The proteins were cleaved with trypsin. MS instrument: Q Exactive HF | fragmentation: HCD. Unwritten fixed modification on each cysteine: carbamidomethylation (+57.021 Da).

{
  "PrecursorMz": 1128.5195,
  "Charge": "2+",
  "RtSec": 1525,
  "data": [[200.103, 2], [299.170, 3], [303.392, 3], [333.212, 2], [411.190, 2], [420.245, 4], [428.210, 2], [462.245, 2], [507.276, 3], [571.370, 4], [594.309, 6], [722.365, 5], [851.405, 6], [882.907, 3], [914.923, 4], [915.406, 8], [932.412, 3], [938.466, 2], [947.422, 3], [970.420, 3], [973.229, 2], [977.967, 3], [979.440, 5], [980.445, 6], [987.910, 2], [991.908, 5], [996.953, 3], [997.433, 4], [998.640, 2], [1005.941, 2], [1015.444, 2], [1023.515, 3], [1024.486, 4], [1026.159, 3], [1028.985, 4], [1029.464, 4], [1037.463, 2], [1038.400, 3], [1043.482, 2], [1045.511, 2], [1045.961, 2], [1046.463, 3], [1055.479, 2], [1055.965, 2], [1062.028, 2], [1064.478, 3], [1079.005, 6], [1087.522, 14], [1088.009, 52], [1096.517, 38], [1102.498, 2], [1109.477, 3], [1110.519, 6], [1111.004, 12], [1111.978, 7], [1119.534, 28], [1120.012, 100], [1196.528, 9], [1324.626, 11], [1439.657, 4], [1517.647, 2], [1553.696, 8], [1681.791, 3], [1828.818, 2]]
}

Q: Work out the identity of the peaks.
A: 333.212 [y3 +SVK], 420.245 [y4 +S], 507.276 [y5 +S], 594.309 [y6 +S], 722.365 [y7 +Q], 851.405 [y8 +E], 980.445 [y9 +E], 1109.477 [y10 +E], 1196.528 [y11 +S], 1324.626 [y12 +K], 1439.657 [y13 +D], 1553.696 [y14 +N], 1681.791 [y15 +K], 1828.818 [y16 +M(ox)], 914.923 [y16 2+], 979.440 [y17 2+ +E], 1028.985 [y18 2+ +V], 1064.478 [y19 2+ +A], 200.103 [b2 +QA], 299.170 [b3 +V], 428.210 [b4 +E], 932.412 [b8], 1005.941 [b18 2+], 1055.479 [b19 2+ +V], 970.420 [y17-H2O 2+], 1055.965 [y19-NH3 2+], 411.190 [b4-NH3], 915.406 [b8-NH3], 1043.482 [b9-NH3], 1517.647 [b13-NH3], 997.433 [b18-NH3 2+], 1046.463 [b19-H2O 2+], 1096.517 [precursor-CH4SO 2+], 1119.534 [precursor-H2O 2+], 1120.012 [precursor-NH3 2+]

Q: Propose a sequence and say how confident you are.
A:
1. QAVEM(ox)KNDKSEEEQSSSSVK - secure, 99%

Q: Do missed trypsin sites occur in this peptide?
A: Yes, 2: after K6 and K9.

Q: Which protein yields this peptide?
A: Heterogeneous nuclear ribonucleoproteins C1/C2 (HNRNPC, P07910), residues 224 to 243.

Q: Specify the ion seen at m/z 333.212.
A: The ion y3 gives the peak at m/z 333.212; it corresponds to the last 3 residues (SVK), charge 1+.